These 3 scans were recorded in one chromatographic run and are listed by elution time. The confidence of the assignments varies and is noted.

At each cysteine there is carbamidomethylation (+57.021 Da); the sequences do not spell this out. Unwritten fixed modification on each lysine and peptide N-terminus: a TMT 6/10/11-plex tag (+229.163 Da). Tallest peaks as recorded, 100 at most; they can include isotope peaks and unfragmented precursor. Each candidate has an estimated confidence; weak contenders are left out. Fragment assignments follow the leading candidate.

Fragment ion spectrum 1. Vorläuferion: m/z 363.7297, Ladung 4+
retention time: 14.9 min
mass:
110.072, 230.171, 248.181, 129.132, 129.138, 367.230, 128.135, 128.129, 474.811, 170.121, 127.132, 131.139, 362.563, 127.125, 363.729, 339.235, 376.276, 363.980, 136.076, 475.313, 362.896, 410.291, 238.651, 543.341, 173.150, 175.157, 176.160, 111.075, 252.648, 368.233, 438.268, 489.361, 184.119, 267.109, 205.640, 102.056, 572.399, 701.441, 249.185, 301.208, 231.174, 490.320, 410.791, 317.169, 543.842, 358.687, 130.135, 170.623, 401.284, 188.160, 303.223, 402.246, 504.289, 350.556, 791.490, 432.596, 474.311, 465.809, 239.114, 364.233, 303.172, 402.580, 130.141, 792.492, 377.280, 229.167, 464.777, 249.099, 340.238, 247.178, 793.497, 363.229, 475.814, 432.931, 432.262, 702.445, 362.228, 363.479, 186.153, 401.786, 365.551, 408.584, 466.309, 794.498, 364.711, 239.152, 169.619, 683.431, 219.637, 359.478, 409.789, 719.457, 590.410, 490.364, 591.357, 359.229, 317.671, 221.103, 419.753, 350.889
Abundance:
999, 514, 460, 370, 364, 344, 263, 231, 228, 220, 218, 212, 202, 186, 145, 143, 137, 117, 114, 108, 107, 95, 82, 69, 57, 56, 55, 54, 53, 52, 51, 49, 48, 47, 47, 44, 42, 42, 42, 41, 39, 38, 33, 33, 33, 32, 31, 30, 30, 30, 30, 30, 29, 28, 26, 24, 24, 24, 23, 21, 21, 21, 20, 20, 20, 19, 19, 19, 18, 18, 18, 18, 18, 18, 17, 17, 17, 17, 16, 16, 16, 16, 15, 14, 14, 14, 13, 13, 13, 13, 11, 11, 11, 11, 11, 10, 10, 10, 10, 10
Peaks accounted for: no ion series assigned
Best candidate: unidentified

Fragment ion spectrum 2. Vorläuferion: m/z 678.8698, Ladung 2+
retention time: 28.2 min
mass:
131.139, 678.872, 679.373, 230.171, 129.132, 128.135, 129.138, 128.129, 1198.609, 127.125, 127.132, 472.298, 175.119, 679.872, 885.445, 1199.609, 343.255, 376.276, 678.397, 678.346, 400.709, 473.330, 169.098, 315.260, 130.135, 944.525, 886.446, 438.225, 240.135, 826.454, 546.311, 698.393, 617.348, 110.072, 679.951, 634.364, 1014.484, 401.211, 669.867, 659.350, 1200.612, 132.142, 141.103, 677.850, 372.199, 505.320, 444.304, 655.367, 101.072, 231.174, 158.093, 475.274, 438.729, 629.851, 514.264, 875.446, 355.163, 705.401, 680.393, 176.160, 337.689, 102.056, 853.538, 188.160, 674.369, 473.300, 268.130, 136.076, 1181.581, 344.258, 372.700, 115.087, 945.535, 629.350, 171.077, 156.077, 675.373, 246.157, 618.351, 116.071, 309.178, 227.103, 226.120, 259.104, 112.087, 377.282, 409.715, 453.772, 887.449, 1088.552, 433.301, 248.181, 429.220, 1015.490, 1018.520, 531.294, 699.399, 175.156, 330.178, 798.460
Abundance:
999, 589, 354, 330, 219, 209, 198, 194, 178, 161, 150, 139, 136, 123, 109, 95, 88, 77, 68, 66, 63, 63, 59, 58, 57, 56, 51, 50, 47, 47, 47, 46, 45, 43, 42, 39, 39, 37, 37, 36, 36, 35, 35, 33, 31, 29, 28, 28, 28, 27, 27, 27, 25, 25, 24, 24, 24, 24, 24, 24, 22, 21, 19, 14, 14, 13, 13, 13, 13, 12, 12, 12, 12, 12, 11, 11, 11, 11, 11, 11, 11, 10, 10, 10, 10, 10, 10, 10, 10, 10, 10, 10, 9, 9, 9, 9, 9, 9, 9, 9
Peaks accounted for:
175.119	y1+ +R
246.157	y2+ +A
531.294	y5+ +PST
659.350	y6+ +Q
330.178	y6++
885.445	y8+ +PE
1014.484	y9+ +E
343.255	b1+ +L
472.298	b2+ +E
698.393	b4+ +PE
826.454	b5+ +Q
158.093	y1-NH3+
514.264	y5-NH3+
315.260	a1+
444.304	a2+
798.460	a5+
669.867	parent-H2O++
678.872	parent++
355.163	PEQ internal
101.072	Q immonium
102.056	E immonium
112.087	R-NH3 immonium
230.171	cleaved tag
127.125	reporter
127.132	reporter
128.129	reporter
128.135	reporter
129.132	reporter
129.138	reporter
130.135	reporter
131.139	reporter
132.142	reporter 13C
231.174	cleaved tag 13C
344.258	b1+ 13C
473.300	b2+ 13C
679.373	parent++ 13C
679.872	parent++ 13C2
699.399	b4+ 13C
886.446	y8+ 13C
887.449	y8+ 13C2
1015.490	y9+ 13C
Best candidate: LEPEQPSTAR
Reliability: 0.75
Could also be: n/a

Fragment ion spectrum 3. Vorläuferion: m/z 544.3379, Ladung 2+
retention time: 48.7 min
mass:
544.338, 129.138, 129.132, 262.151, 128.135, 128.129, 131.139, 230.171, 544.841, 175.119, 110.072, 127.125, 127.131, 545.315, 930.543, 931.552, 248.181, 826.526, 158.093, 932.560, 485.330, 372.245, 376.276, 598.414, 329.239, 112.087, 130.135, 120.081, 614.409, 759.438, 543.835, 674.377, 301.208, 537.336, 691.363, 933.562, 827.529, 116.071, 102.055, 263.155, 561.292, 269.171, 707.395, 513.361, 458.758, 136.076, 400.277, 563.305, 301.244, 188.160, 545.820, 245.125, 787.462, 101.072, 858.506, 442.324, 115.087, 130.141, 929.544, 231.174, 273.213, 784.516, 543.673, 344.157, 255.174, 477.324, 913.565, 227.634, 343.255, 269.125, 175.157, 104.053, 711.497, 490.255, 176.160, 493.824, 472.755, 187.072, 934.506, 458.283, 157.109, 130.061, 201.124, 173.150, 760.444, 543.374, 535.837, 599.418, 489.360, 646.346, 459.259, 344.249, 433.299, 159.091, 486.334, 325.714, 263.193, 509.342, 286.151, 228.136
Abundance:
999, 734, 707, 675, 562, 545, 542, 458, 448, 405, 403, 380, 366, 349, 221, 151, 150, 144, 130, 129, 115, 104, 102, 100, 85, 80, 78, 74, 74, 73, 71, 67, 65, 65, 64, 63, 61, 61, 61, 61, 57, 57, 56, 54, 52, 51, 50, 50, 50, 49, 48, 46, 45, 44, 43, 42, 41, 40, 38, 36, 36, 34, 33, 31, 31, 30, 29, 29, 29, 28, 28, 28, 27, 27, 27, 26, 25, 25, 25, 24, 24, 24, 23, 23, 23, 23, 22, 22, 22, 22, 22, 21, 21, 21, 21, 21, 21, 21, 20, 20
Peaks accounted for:
175.119	y1+ +R
262.151	y2+ +S
787.462	y7+
301.208	b1+ +A
372.245	b2+ +A
485.330	b3+ +I
598.414	b4+ +L
711.497	b5+ +L
826.526	b6+ +D
913.565	b7+ +S
157.109	y1-H2O+
158.093	y1-NH3+
245.125	y2-NH3+
273.213	a1+
344.249	a2+
544.338	parent++
112.087	R-NH3 immonium
230.171	cleaved tag
127.125	reporter
127.131	reporter
128.129	reporter
128.135	reporter
129.132	reporter
129.138	reporter
130.135	reporter
130.141	reporter
131.139	reporter
231.174	cleaved tag 13C
263.155	y2+ 13C
486.334	b3+ 13C
544.841	parent++ 13C
599.418	b4+ 13C
827.529	b6+ 13C
Best candidate: AAILLDSR
Reliability: 0.85
Could also be: n/a

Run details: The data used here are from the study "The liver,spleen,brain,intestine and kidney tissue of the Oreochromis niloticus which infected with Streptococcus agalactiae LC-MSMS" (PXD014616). The sample was prepared from Oreochromis niloticus niloticus. Conditions of this sample: fraction: 5. Digestion protease: trypsin. How were the spectra acquired? On Q Exactive, using HCD.